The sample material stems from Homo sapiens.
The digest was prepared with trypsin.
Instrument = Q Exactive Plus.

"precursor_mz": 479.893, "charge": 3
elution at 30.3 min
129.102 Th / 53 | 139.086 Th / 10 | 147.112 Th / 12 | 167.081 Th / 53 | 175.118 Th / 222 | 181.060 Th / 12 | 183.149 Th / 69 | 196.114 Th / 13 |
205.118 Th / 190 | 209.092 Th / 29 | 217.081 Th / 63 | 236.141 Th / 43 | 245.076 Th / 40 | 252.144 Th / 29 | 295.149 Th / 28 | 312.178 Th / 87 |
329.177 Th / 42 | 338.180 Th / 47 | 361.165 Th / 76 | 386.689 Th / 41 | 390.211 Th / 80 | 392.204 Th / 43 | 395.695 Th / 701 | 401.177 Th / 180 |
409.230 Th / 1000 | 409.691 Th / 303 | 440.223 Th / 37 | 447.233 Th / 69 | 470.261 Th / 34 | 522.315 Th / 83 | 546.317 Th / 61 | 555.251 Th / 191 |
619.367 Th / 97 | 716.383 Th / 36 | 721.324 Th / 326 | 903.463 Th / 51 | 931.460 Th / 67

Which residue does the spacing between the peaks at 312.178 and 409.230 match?
The residue mass of proline (P) is 97.053, which matches the gap of 97.052.

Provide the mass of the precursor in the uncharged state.
First m/z − 1.00728, then × 3: 1436.657 Da.

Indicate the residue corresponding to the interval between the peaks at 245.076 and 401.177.
The match is arginine (R): gap 156.101, residue mass 156.101.

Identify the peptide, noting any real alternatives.
DERPGPS[+79.9663]PLPHR
Confidence: confident
Other candidates: n/a

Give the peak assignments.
[(175.12, "y1"), (205.12, "y3²⁺"), (217.08, "a2"), (245.08, "b2"), (295.15, "y2-NH3"), (312.18, "y2"), (361.17, "b7-H3PO4²⁺"), (392.20, "y3-NH3"), (401.18, "b3"), (409.23, "y3"), (409.69, "b8-H3PO4²⁺"), (440.22, "internal ERPG"), (447.23, "precursor-H3PO4³⁺"), (470.26, "y9-H3PO4²⁺"), (522.32, "y4"), (555.25, "b5"), (619.37, "y5"), (721.32, "b7-H3PO4"), (931.46, "b9-H3PO4")]

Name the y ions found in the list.
y1, y2, y3, y4 and y5.

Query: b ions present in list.
b2, b3 and b5.

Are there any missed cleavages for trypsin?
None present.